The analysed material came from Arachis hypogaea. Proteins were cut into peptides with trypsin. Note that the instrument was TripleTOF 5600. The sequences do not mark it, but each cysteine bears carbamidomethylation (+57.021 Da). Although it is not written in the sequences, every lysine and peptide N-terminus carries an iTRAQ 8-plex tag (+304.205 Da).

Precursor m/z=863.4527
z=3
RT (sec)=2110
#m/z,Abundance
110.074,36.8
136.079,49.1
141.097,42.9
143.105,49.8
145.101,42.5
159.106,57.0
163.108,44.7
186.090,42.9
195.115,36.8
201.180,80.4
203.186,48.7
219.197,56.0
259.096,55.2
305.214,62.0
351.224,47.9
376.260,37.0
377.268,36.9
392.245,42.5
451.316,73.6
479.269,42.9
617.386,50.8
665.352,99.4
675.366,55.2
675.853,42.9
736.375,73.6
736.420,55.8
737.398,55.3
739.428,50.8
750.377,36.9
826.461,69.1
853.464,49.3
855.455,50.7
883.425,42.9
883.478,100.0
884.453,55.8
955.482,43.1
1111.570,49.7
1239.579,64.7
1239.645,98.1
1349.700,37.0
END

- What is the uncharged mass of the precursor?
  2587.336 Da. Working: subtract the proton mass 1.00728 from the m/z, then multiply by 3.

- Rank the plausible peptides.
  SSWAFLNEPPVTESSSNK
How sure: very strong, 99%

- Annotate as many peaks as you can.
  451.316 is y1 | 739.428 is y4 | 826.461 is y5 | 955.482 is y6 | 1349.700 is y10 | 675.366 is y10++ | 853.464 is y13++ | 392.245 is b1 | 479.269 is b2 | 665.352 is b3 | 883.478 is b5 | 1239.645 is b8 | 305.214 is cleaved tag

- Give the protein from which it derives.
  Uncharacterized protein (Ahy_B06g086129, A0A444YWT5), residues 100 to 117.

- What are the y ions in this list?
  y1, y4, y5, y6, y10 and y13.